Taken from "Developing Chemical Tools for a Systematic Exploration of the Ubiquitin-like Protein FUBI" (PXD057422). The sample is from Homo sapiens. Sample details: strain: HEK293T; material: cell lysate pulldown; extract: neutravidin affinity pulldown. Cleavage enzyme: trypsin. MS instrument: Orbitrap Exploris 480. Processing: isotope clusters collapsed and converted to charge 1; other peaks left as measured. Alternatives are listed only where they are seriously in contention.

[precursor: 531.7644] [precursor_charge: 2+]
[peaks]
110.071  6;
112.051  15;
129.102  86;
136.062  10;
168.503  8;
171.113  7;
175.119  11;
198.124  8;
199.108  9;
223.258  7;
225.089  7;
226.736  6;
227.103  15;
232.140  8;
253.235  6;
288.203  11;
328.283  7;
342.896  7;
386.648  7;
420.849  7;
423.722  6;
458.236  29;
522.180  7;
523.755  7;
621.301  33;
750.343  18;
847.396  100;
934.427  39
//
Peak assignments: [(175.12, "y1"), (198.12, "b2-H2O"), (199.11, "b2-NH3"), (227.10, "internal PE"), (232.14, "y2"), (458.24, "y4"), (621.30, "y5"), (750.34, "y6"), (847.40, "y7"), (934.43, "y8")]
Assignment: KSPEYPEGR
Certainty: almost certain
Modified residues: none | Precursor error: +0.1 ppm | Bonds covered: 7 of 8 | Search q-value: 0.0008 | Source protein: Acetyl-CoA carboxylase 1 (ACACA, Q13085) | Residues: 1667-1675 | Protein's organism: Homo sapiens | Measured neutral mass: 1061.514 Da | Specificity: one end was not made by the enzyme | Order not fixed by the main ion series: P6-E7